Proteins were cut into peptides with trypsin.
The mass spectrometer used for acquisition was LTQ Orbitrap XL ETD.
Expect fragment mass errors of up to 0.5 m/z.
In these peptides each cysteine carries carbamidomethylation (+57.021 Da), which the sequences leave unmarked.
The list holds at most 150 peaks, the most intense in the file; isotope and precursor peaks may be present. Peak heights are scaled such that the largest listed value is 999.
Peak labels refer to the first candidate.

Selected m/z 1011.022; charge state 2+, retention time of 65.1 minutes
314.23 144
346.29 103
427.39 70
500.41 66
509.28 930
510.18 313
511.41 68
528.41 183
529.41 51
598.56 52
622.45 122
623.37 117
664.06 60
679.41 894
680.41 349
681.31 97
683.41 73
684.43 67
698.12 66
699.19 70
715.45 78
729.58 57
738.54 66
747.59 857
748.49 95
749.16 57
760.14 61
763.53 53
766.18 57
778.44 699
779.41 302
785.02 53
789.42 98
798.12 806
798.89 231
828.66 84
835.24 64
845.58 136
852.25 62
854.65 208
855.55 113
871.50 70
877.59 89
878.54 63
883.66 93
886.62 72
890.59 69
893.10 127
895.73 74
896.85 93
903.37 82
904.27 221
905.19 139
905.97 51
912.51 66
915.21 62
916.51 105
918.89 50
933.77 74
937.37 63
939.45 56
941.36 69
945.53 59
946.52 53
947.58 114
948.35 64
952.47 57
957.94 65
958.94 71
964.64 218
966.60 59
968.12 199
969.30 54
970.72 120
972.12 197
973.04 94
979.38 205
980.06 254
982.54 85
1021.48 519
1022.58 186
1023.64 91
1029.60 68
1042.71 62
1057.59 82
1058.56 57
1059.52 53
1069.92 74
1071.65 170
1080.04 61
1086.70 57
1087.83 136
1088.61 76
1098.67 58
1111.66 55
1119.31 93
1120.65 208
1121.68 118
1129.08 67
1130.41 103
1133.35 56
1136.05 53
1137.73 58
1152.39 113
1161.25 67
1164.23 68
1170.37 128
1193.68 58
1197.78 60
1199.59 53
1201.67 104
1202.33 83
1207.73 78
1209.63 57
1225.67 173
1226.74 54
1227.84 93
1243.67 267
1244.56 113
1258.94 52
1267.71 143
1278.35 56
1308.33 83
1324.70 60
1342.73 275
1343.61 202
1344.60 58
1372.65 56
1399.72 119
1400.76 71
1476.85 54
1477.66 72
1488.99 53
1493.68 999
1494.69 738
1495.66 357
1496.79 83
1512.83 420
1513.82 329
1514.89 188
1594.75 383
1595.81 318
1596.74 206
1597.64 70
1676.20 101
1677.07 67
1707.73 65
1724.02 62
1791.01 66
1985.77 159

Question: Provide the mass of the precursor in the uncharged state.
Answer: Applying (m/z − 1.00728) × 2 yields 2020.029 Da.

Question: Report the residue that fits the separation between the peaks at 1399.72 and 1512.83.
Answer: The interval measures 113.11 and matches leucine or isoleucine (L/I), residue mass 113.08.

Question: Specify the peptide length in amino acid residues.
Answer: Length: 19 residues.

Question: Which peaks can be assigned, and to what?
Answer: 1493.68 is y14, 509.28 is y4, 679.41 is y6, 747.59 is y14 2+, 798.12 is y15 2+, 1494.69 is y14 isotope, 778.44 is y7, 1021.48 is y10, 1512.83 is b15, 1594.75 is y15, 680.41 is y6 isotope, 1513.82 is b15 isotope, 1595.81 is y15 isotope, 510.18 is y4 isotope, 779.41 is y7 isotope, 1342.73 is b13, 1243.67 is b12, 904.27 is y17 2+, 964.64 is y9, 854.65 is y16 2+, 1120.65 is y11, 1343.61 is b13 isotope, 1022.58 is y10 isotope, 528.41 is b5, 1225.67 is b12-H2O, 314.23 is b3, 1267.71 is y12, 845.58 is y16-H2O 2+, 622.45 is y5, 1399.72 is b14, 1121.68 is y11 isotope, 947.58 is y9-NH3, 1244.56 is b12 isotope, 346.29 is y3, 877.59 is y8, 982.54 is b9-H2O, 1057.59 is b10, 1400.76 is b14 isotope, 427.39 is b4, 1029.60 is a10, 500.41 is a5, 878.54 is y8 isotope, 1324.70 is b13-H2O, 1058.56 is b10 isotope, 1226.74 is b12-H2O isotope, 529.41 is b5 isotope

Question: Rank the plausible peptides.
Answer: DVVITPEM(+15.99)VGSVVGIYNGR - very high